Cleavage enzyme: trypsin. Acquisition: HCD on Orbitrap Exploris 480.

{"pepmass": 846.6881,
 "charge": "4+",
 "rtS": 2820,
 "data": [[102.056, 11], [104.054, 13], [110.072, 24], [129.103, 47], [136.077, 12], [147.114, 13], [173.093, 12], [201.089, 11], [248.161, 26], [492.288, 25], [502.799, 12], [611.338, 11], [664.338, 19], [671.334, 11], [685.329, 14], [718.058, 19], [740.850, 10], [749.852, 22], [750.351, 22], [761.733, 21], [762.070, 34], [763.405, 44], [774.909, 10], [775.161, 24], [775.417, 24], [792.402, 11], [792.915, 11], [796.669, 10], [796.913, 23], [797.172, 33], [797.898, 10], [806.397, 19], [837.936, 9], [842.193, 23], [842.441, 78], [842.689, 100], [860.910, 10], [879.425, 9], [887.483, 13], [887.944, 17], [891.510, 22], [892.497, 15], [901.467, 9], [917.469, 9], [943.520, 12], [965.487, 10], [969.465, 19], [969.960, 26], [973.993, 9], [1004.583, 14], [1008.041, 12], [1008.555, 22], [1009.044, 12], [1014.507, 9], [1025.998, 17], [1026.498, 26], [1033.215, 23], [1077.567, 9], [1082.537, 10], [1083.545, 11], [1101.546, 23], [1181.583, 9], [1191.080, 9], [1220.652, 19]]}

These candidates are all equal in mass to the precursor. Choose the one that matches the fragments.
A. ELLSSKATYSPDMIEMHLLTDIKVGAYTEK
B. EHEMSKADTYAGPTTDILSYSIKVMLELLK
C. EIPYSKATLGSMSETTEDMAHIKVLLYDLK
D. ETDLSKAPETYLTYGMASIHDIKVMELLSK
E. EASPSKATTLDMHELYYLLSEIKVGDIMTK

E - EASPSKATTLDMHELYYLLSEIKVGDIMTK. Matched b and y ions per candidate: 2 for A, 1 for B, 2 for C, 2 for D and 22 for E.

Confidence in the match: 0.99
Peak assignments: 102.056 is a1+; 104.054 is immonium M; 110.072 is immonium H; 129.103 is y1-H2O+; 136.077 is immonium Y; 147.114 is y1+; 173.093 is a2+; 201.089 is b2+; 248.161 is y2+; 492.288 is y4+; 502.799 is y9++; 664.338 is y6+; 671.334 is b7+; 685.329 is b13++; 718.058 is y18+++; 740.850 is b14-H2O++; 749.852 is b14++; 750.351 is b14++ isotope; 761.733 is y19+++; 762.070 is y19+++ isotope; 763.405 is y7+; 774.909 is y27++++; 775.161 is y27++++ isotope; 775.417 is y27++++ 2nd isotope; 796.669 is y28++++; 796.913 is y28++++ isotope; 806.397 is b15++; 842.193 is p-H2O++++; 842.441 is p-NH3++++; 842.689 is p-NH3++++ isotope; 879.425 is b16-NH3++; 891.510 is y8+; 943.520 is y16++; 969.465 is b17++; 969.960 is b17++ isotope; 1004.583 is y9+; 1008.041 is y17++; 1025.998 is b18++; 1026.498 is b18++ isotope; 1082.537 is b19++; 1083.545 is b11-H2O+; 1101.546 is b11+; 1181.583 is b21-H2O++; 1191.080 is y20-NH3++; 1220.652 is y11+